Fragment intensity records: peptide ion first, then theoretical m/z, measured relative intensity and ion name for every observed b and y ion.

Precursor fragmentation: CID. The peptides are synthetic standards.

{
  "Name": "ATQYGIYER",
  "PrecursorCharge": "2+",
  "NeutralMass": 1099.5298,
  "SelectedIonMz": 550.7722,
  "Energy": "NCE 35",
  "MZ": [464.214,637.330,800.394,467.225,928.452,634.320,580.309,301.151,304.162,515.254,521.235,797.383,926.425,175.119,173.092],
  "height": [100,78,76,52,24,22,13,12,9,9,9,5,5,4,3],
  "ann": ["b4","y5","y6","y3","y7","b6","y4","b3","y2","y8 2+","b5","b7","b8","y1","b2"]
}

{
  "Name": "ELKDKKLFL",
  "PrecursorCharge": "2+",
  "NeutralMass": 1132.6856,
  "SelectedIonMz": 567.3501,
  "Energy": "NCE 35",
  "MZ": [502.829,501.803,446.287,648.444,763.471,279.170,486.256,520.349,855.530,891.566,428.269,742.446],
  "height": [100,92,38,31,31,23,15,15,15,15,8,8],
  "ann": ["y8 2+","b8 2+","y7 2+","y5","y6","y2","b4","y4","b7","y7","b7 2+","b6"]
}

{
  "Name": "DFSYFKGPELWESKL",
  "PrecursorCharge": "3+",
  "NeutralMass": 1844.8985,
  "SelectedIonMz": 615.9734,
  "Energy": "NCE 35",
  "MZ": [792.409,857.909,748.893,793.862,667.361,263.103,501.269,662.351,592.785,476.271,593.827,750.346,536.243,775.435,331.679,347.229,350.135,513.198,529.779,685.824,845.383,388.221,660.266,788.361,1184.562],
  "height": [100,32,20,18,16,8,8,7,5,4,4,4,3,3,2,2,2,2,2,2,2,1,1,1,1],
  "ann": ["y13 2+","b14 2+","y12 2+","b13 2+","y11 2+","b2","y8 2+","y5","b10 2+","y4","y10 2+","b12 2+","b9 2+","y6","y5 2+","y3","b3","b4","y9 2+","b11 2+","b7","y6 2+","b5","b6","b10"]
}

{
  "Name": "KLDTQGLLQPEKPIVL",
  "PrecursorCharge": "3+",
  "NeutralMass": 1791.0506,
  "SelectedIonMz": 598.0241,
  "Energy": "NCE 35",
  "MZ": [830.985,795.497,499.287,398.252,832.485,781.451,435.258,756.425,997.568,869.509,462.282,242.186,676.383,231.170,378.716,518.824,441.307,458.261,586.320,775.943,923.556,643.341],
  "height": [100,62,51,43,36,29,17,17,17,10,6,5,4,3,3,3,2,2,2,2,2,1],
  "ann": ["b15 2+","y7","b9 2+","y7 2+","y15 2+","b14 2+","b8 2+","b7","b9","b8","y8 2+","b2","b12 2+","y2","b7 2+","y9 2+","y4","b4","b5","y14 2+","y8","b6"]
}